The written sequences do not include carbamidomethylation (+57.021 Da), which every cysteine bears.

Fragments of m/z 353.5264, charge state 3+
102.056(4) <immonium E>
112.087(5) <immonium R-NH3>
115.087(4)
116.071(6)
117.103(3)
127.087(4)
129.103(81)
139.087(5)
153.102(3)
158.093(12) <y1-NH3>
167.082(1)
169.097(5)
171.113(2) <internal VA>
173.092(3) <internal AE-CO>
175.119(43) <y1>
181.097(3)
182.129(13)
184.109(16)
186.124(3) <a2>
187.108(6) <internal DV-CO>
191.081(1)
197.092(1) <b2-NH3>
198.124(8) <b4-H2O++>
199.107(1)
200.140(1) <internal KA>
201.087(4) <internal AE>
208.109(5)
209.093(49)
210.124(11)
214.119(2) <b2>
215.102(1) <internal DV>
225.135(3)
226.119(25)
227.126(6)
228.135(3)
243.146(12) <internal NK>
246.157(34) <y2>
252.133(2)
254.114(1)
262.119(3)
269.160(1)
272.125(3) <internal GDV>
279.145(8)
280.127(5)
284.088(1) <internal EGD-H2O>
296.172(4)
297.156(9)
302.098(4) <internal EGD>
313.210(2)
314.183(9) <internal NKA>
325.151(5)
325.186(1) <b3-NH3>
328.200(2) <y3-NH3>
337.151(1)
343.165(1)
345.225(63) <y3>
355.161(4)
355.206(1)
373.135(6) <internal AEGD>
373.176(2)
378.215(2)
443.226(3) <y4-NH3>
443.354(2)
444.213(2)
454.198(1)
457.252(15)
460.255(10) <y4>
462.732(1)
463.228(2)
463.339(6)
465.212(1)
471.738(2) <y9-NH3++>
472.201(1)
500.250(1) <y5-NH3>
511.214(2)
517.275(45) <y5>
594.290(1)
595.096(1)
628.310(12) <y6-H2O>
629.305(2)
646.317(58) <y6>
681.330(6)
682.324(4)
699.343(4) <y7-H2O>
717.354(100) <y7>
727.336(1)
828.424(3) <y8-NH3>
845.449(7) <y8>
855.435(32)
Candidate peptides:
* VNKAEGDVAR | confident, 99%
Error: +5.4 ppm; Matched intensity: 55%; Backbone bonds with an ion: 8 of 9; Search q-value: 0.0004; Measured neutral mass: 1057.557 Da

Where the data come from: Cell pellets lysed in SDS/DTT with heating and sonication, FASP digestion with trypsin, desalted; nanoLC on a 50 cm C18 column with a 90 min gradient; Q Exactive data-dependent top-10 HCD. Proteins were digested with trypsin. The data come from Q Exactive.